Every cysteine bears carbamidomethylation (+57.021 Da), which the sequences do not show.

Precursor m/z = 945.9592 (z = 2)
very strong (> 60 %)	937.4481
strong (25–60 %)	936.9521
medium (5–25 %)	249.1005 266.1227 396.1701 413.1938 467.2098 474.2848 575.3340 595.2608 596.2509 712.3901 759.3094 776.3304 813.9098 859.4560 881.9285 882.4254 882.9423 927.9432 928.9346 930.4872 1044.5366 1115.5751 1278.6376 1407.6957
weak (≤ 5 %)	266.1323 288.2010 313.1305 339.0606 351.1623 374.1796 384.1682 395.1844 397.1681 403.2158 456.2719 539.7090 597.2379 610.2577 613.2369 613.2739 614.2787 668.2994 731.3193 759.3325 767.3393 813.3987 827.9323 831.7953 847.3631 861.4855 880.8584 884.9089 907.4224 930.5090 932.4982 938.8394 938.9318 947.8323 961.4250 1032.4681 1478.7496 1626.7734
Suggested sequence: QHFAEYANAFHTWLR (prob. 0.99)
Elemental formula: C89H119N25O22
Theoretical neutral mass: 1889.8962 Da
Matched intensity: 76%
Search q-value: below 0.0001
Neutral mass: 1889.904 Da
Order not shown by the fragments: L14-R15
Peak annotations: {"937.4481": "parent-NH3²⁺", "936.9521": "parent-H2O²⁺", "575.3340": "y4", "413.1938": "b3", "596.2509": "b5-NH3", "1115.5751": "y9", "712.3901": "y5", "266.1227": "b2", "882.4254": "y14²⁺ 13C", "930.4872": "y7", "859.4560": "y6", "1278.6376": "y10", "776.3304": "b6", "595.2608": "b5-H2O", "474.2848": "y3", "759.3094": "b6-NH3", "881.9285": "y14²⁺", "396.1701": "b3-NH3", "1044.5366": "y8", "1407.6957": "y11", "249.1005": "b2-NH3", "467.2098": "b4-NH3", "613.2739": "b5", "288.2010": "y2", "847.3631": "b7", "961.4250": "b8", "395.1844": "b3-H2O", "813.3987": "y13²⁺", "1032.4681": "b9", "456.2719": "y3-H2O"}

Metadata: Source organism: Adineta vaga. Sample conditions: material: whole animal soluble protein extract. Enzymatic digestion was performed using trypsin. Acquisition was done on timsTOF Pro.